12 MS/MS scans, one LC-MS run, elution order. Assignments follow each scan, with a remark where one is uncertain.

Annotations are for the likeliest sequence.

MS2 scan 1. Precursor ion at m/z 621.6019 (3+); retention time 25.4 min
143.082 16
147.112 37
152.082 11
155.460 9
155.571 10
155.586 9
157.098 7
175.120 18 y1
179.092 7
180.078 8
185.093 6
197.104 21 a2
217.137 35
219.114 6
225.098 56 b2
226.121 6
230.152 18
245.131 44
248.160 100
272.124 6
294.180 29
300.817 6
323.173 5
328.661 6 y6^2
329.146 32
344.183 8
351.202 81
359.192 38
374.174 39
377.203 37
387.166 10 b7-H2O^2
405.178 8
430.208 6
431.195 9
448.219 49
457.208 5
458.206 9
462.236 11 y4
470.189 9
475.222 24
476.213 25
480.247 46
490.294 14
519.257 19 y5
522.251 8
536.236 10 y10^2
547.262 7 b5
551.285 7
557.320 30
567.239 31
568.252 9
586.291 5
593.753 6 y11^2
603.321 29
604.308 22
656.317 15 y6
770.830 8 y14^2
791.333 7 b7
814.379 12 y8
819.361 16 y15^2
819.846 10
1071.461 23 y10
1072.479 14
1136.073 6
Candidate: HSPPQEDPC[Carbamidomethyl]SAHGSAER selected as M+1 (99%)
Calculated mass: 1860.7809 Da
Matched intensity: 20%
Backbone bonds with an ion: 10 of 16
Source protein: Sphingomyelin phosphodiesterase 2 (Smpd2, Q9ET64)

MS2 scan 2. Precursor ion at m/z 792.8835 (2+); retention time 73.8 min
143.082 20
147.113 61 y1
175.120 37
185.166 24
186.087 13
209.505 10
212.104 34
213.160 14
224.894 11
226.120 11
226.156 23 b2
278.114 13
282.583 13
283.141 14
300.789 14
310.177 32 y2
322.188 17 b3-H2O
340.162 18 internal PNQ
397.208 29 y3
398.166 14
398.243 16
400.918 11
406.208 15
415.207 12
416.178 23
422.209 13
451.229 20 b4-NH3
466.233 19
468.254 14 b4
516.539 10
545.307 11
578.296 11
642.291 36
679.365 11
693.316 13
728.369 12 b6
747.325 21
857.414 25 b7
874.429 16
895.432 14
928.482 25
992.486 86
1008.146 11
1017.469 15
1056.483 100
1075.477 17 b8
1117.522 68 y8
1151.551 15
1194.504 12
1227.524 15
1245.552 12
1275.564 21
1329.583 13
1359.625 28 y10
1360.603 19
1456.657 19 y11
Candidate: KPNQPYEW[Dioxidation]ISYK (90%)
Calculated mass: 1583.7620 Da
Matched intensity: 31%
Backbone bonds with an ion: 9 of 11
Source protein: Long-chain-fatty-acid--CoA ligase 1 (Acsl1, P18163)

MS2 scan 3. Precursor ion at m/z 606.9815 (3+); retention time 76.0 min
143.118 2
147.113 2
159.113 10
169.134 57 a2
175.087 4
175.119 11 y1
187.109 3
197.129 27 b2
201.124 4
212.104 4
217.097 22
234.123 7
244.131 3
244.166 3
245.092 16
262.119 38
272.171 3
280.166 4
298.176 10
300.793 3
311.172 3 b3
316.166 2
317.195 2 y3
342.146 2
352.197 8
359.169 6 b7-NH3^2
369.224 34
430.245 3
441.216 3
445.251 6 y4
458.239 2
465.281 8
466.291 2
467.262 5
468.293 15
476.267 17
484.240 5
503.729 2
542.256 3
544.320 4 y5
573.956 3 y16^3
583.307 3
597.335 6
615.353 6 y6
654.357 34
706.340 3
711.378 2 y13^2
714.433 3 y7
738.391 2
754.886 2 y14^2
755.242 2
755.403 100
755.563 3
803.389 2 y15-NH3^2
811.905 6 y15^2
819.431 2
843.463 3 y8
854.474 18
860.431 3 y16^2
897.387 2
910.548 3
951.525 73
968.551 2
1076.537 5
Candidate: VPNSGKEEIEVAVQAAR with a sodium ion in place of a proton (+21.982 Da) (unlocalised) (90%)

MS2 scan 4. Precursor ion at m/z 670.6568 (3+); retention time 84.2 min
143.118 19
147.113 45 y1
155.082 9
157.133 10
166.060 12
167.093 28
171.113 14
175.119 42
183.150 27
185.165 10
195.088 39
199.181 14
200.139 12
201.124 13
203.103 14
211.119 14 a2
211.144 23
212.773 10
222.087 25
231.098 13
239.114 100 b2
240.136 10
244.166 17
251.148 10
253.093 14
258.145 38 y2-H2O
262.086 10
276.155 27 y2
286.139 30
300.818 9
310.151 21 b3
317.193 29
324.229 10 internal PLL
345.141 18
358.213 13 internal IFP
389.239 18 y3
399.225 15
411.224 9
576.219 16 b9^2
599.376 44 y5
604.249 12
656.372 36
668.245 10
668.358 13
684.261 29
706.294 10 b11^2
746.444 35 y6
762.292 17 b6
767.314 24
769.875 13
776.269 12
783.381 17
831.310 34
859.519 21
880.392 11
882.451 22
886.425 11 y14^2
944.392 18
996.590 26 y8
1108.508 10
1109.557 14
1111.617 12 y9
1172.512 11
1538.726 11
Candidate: THAC[Carbamidomethyl]YEHN[Deamidated]HIFPLLEK (98%)
Calculated mass: 2008.9465 Da
Matched intensity: 36%
Backbone bonds with an ion: 11 of 15
Source protein: Phenylalanine-4-hydroxylase (Pah, P04176)

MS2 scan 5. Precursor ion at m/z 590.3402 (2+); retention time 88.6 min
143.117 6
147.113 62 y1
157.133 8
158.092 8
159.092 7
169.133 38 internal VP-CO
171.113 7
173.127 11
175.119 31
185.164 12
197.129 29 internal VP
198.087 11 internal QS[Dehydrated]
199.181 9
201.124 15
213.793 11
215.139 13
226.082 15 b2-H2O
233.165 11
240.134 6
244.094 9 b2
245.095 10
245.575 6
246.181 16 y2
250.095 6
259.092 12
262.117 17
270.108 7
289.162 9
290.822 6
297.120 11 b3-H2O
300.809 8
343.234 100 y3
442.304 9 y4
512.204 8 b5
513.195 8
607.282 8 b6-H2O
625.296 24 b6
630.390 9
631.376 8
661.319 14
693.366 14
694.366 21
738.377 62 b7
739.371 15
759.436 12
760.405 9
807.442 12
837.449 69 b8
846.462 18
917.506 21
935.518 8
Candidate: QDAQS[Dehydrated]LLVPVK (25%); else QD[Dehydrated]AQSLLVPVK (20%)
The fragments leave the site open.

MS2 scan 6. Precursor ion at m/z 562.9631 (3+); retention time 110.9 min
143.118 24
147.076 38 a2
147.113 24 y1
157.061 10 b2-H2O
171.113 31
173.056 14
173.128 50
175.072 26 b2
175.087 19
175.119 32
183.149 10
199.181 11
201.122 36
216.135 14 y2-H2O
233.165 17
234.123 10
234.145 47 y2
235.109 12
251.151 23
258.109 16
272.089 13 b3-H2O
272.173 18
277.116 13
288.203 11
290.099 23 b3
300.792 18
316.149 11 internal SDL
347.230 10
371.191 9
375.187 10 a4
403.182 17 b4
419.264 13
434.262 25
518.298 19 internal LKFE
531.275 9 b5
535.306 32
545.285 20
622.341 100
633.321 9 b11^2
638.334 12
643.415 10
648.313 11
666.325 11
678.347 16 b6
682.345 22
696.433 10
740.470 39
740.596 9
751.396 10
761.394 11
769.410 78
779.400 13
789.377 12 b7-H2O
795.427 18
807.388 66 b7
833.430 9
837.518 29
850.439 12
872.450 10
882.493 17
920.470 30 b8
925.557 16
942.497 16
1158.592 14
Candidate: SSDLKFELFPTSVSK selected as M+2 (90%)
Calculated mass: 1683.8720 Da
Matched intensity: 29%
Backbone bonds with an ion: 10 of 14
Source protein: UDP-glucuronosyltransferase (AC114845.1, F1M3E3)

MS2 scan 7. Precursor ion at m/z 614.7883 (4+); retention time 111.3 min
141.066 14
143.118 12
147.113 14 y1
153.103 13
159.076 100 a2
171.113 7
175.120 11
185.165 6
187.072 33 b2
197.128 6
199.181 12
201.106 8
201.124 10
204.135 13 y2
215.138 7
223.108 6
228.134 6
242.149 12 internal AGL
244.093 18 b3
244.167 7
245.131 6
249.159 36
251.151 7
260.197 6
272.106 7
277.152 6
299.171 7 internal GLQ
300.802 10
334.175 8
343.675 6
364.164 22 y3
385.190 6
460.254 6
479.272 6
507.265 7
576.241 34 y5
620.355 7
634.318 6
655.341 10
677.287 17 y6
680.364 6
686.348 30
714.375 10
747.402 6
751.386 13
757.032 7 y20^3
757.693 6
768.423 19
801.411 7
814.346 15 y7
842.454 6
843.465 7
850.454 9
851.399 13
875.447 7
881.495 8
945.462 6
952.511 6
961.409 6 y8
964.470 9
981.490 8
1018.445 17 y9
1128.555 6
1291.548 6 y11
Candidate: DAGLQAHLMVQC[Carbamidomethyl]LGFHTPDC[Carbamidomethyl]GK selected as M+1 (95%)
Calculated mass: 2454.1243 Da
Matched intensity: 42%
Backbone bonds with an ion: 11 of 21
Source protein: S-methylmethionine--homocysteine S-methyltransferase BHMT2 (Bhmt2, Q68FT5)

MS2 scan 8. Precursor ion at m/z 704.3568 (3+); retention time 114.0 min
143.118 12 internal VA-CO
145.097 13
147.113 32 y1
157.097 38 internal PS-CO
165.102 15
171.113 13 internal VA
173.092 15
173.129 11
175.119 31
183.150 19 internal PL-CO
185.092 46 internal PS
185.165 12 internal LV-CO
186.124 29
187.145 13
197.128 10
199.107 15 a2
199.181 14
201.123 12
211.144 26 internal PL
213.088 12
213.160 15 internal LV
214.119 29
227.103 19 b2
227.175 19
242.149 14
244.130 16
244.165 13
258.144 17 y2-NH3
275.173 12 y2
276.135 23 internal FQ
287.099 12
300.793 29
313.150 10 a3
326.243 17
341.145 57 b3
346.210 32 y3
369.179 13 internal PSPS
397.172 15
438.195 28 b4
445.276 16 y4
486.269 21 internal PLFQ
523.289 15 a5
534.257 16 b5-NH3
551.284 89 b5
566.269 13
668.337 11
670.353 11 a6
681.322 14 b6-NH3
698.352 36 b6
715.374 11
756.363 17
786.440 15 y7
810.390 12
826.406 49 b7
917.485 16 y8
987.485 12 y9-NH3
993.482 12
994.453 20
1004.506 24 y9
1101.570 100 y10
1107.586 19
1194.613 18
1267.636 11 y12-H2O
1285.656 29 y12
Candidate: PENPLFQPSPSMNNLVAQK (99%)
Calculated mass: 2110.0517 Da
Matched intensity: 66%
Backbone bonds with an ion: 14 of 18
Peptide ends: one end was not made by the enzyme

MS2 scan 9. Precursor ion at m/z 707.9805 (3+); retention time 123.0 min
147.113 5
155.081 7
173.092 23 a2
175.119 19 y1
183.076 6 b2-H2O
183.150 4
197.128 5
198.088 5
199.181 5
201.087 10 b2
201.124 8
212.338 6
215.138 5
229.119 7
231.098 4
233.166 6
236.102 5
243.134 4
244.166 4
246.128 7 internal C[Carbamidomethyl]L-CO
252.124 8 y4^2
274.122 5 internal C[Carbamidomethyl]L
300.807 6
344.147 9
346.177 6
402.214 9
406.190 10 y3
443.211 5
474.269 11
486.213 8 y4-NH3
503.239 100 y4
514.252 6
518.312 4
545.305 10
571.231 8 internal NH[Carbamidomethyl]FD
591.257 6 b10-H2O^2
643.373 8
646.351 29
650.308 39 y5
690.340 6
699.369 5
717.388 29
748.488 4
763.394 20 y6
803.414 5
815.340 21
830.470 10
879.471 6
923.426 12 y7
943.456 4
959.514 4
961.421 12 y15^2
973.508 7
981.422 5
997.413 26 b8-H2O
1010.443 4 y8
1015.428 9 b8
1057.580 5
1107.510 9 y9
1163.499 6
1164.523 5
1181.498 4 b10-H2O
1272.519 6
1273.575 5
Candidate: EAPFNH[Carbamidomethyl]FDPSC[Carbamidomethyl]LFPAC[Carbamidomethyl]R (65%)

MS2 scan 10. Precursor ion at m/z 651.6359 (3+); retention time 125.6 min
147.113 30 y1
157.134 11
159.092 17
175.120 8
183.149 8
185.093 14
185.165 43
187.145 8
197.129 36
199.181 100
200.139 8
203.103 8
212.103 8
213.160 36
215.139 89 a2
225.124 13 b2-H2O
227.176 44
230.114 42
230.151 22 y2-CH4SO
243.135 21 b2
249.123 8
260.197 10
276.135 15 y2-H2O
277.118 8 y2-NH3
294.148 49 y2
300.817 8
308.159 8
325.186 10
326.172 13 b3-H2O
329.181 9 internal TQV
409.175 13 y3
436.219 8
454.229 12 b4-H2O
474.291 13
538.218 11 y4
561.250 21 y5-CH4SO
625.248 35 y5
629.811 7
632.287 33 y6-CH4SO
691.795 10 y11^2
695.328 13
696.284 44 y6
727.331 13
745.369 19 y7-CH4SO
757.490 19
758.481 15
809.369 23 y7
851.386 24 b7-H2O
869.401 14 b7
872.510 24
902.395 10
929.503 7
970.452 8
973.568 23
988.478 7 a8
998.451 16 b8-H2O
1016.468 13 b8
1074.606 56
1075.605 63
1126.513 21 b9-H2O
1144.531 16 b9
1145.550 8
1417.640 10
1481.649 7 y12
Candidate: ELTQVFEFQLASEDM[Oxidation]K plus a sodium ion in place of a proton (+21.982 Da), site not determined (90%)
Source protein: 3-alpha-hydroxysteroid dehydrogenase (Akr1c9, P23457)

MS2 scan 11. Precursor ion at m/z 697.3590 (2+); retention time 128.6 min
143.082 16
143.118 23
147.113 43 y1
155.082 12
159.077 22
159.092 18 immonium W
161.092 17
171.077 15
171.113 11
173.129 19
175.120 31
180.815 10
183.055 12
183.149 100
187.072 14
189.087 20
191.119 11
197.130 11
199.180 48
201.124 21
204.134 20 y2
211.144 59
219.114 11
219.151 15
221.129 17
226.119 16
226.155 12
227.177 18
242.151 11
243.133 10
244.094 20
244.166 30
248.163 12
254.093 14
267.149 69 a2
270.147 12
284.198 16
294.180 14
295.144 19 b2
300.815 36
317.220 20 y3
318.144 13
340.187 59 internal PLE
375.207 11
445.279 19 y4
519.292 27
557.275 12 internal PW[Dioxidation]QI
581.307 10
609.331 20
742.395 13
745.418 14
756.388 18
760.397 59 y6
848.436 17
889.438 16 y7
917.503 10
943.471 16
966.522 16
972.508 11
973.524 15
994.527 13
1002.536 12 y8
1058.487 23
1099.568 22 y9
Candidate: FFPLEPW[Dioxidation]QIGK (90%)
Calculated mass: 1392.7078 Da
Matched intensity: 28%
Backbone bonds with an ion: 8 of 10
Source protein: D-dopachrome decarboxylase (Ddt, P80254)

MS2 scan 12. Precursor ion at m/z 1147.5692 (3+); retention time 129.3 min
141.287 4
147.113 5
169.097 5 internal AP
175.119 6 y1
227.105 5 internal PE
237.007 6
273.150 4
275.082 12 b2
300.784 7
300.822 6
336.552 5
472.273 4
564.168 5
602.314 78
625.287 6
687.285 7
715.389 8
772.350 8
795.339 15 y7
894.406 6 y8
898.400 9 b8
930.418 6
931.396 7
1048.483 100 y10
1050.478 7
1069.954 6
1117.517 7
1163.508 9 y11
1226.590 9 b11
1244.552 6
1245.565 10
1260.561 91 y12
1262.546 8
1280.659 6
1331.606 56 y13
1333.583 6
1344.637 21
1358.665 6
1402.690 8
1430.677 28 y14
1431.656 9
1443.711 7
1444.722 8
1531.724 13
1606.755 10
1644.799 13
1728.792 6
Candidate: NC[Carbamidomethyl]GPELQVTNIDKLENALVAPDPGVQTSGSC[Carbamidomethyl]R selected as M+1 (80%); else NC[Carbamidomethyl]GPELQVTNIDKLEN[Deamidated]ALVAPDPGVQTSGSC[Carbamidomethyl]R (5%)
Deamidation and a 13C precursor both add about 1 Da.

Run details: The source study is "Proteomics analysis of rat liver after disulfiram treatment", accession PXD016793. organism=Rattus norvegicus. Sample details: strain: Sprague-Dawley; material: liver; treatment: none (standard diet alone); dose: 0 mg/kg body weight; medium: standard diet; time: 12 weeks. The proteins had been digested by trypsin. Data were collected with HCD fragmentation on Q Exactive.